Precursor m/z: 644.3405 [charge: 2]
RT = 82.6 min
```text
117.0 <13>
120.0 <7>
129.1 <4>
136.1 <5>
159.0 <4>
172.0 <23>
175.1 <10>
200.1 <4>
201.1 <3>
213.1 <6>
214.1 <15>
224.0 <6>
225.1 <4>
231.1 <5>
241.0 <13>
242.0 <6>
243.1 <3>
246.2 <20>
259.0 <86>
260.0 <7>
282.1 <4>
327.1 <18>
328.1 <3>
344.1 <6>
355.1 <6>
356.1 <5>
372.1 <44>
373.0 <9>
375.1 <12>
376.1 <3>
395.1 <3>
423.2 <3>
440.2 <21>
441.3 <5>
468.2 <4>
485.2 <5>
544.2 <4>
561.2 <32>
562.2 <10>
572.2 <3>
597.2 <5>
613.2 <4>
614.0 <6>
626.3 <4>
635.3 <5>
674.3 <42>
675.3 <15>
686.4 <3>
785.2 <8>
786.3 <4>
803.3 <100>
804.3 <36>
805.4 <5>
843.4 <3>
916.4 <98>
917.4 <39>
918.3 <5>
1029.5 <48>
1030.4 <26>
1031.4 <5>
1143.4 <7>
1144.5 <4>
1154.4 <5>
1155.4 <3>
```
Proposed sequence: [Carbamidomethyl]-SNLLELWEAR
Confidence: moderate, 70%
Neutral mass: 1286.666 Da
Peak assignments: a1 = 117.0 | immonium W = 159.0 | y1 = 175.1 | a2 = 231.1 | b2-H2O = 241.0 | y2 = 246.2 | b2 = 259.0 | a3 = 344.1 | b3-NH3 = 355.1 | b3 = 372.1 | b3 isotope = 373.0 | y3 = 375.1 | y3 isotope = 376.1 | b4-NH3 = 468.2 | b4 = 485.2 | y4-NH3 = 544.2 | y4 = 561.2 | y4 isotope = 562.2 | b5-NH3 = 597.2 | precursor-H2O 2+ = 635.3 | y5 = 674.3 | y5 isotope = 675.3 | y6 = 803.3 | y6 isotope = 804.3 | y7 = 916.4 | y7 isotope = 917.4 | y8 = 1029.5 | y8 isotope = 1030.4

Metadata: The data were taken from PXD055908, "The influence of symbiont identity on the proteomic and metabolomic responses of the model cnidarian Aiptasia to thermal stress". Sample origin: Exaiptasia diaphana. The sample: material: host tissue fraction (symbionts removed). Digestion was done with trypsin. Instrument used: Orbitrap Fusion Lumos. Fragmentation used: HCD. Fragments were measured at unit resolution, so match them within 0.5 m/z.